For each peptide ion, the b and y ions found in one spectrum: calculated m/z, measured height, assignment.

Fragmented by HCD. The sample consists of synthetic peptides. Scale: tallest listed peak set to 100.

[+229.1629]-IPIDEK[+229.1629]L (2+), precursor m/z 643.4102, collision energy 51
132.102 3 y1
343.254 100 b1
440.307 8 b2
489.360 46 y2
553.391 3 b3
618.402 39 y3
668.418 10 b4
733.429 27 y4
846.513 8 y5
943.566 12 y6

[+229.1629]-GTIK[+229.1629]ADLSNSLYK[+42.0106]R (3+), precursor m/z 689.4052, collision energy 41
175.119 60 y1
287.192 15 b1
345.224 10 y2
388.239 31 b2
429.794 15 b4++
465.313 3 b5++
501.323 19 b3
508.288 11 y3
522.826 100 b6++
579.368 11 b7++
621.372 8 y4
622.884 15 b8++
679.906 36 b9++
708.404 14 y5
723.422 29 b10++
779.964 7 b11++
783.446 5 y11++
822.447 5 y6
839.988 2 y12++
890.512 10 y13++
909.479 13 y7
1022.563 45 y8
1044.645 3 b6
1137.590 7 y9
1208.627 12 y10

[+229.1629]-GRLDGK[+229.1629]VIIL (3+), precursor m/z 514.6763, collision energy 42
132.102 9 y1
222.150 20 b2++
245.186 13 y2
278.692 2 b3++
336.206 100 b4++
364.716 4 b5++
443.293 5 b2
543.345 12 b6++
550.368 1 y8++
592.879 22 b7++
649.421 12 b8++
671.404 10 b4
705.964 2 b9++
728.425 7 b5
871.618 8 y6

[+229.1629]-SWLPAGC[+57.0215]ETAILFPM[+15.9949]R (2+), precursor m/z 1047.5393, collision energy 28
317.202 12 b1
419.207 12 y3
503.282 31 b2
616.366 100 b3
784.456 6 b5
1415.719 19 b11
1478.713 38 y13
1528.803 6 b12
1675.872 6 b13

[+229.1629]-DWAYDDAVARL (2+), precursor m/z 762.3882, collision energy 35
132.102 2 y1
288.203 8 y2
345.197 91 b1
359.240 8 y3
458.309 4 y4
529.346 100 y5
531.276 46 b2
602.314 46 b3
644.373 54 y6
696.841 15 b10++
759.400 8 y7
765.377 16 b4
880.404 44 b5
922.463 13 y8
993.500 14 y9
995.431 67 b6
1066.468 44 b7
1165.536 12 b8
1179.579 29 y10
1236.573 5 b9

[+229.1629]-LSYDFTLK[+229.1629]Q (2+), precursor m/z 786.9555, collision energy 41
147.076 1 y1
343.254 41 b1
430.286 31 b2
504.334 34 y2
593.350 11 b3
617.418 19 y3
708.377 100 b4
713.921 7 b8++
718.466 14 y4
855.445 25 b5
865.534 19 y5
956.493 28 b6
980.561 8 y6
1069.577 11 b7
1143.625 5 y7
1230.657 10 y8

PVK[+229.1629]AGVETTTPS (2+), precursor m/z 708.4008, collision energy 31
197.128 3 b2
203.103 100 y2
304.150 14 y3
391.260 6 b6++
455.782 15 b7++
506.305 18 b8++
554.386 22 b3
556.829 10 b9++
607.353 7 b10++
625.423 9 b4
682.445 4 b5
781.513 14 b6
910.556 12 b7
1011.604 7 b8
1112.651 9 b9
1213.699 22 b10

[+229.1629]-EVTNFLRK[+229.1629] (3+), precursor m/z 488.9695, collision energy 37
266.692 3 y2++
323.234 5 y3++
359.213 43 b1
376.276 73 y1
396.768 5 y4++
453.790 5 y5++
458.281 48 b2
504.314 9 y6++
545.316 17 b7++
553.848 45 y7++
559.329 28 b3
673.372 100 b4
820.440 42 b5
933.524 9 b6
1007.620 6 y6
1106.688 3 y7

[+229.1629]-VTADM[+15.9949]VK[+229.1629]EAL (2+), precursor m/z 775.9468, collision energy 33
329.239 100 b1
430.286 31 b2
501.323 24 b3
610.360 26 b7++
616.350 99 b4
674.881 56 b8++
689.440 30 y4
710.400 62 b9++
763.386 8 b5
788.508 16 y5
862.454 9 b6
935.543 23 y6
1050.570 5 y7
1121.607 7 y8
1222.655 22 y9

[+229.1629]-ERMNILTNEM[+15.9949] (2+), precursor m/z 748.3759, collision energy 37
166.053 52 y1
295.096 9 y2
359.213 15 b1
437.244 47 b5++
493.786 60 b6++
515.314 24 b2
544.310 55 b7++
601.332 100 b8++
665.853 43 b9++
760.397 35 b4
873.481 52 b5
986.565 45 b6
1087.613 23 b7
1201.656 45 b8

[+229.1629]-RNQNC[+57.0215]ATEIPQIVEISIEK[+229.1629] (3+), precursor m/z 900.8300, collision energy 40
371.712 4 b4++
376.276 37 y1
386.271 4 b1
451.727 7 b5++
487.245 10 b6++
500.314 2 b2
505.318 32 y2
537.769 19 b7++
602.291 100 b8++
618.402 18 y3
628.373 2 b3
658.833 33 b9++
705.434 49 y4
707.359 7 b10++
742.416 3 b4
771.388 27 b11++
818.518 24 y5
827.930 5 b12++
941.986 3 b14++
947.561 22 y6
973.484 4 b6
1046.630 17 y7
1074.531 5 b7
1159.714 4 y8
1203.574 61 b8
1316.658 19 b9
1384.825 6 y10
1541.769 4 b11

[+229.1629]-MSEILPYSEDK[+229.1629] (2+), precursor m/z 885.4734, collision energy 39
361.211 26 b1
376.276 72 y1
448.243 18 b2
484.250 1 y6++
491.303 15 y2
577.285 100 b3
620.345 7 y3
690.369 72 b4
707.377 16 y4
803.453 48 b5
870.441 7 y5
900.506 2 b6
967.493 60 y6
1063.570 4 b7
1080.578 12 y7
1150.602 1 b8
1193.661 4 y8
1279.644 2 b9
1394.671 4 b10
1409.736 4 y10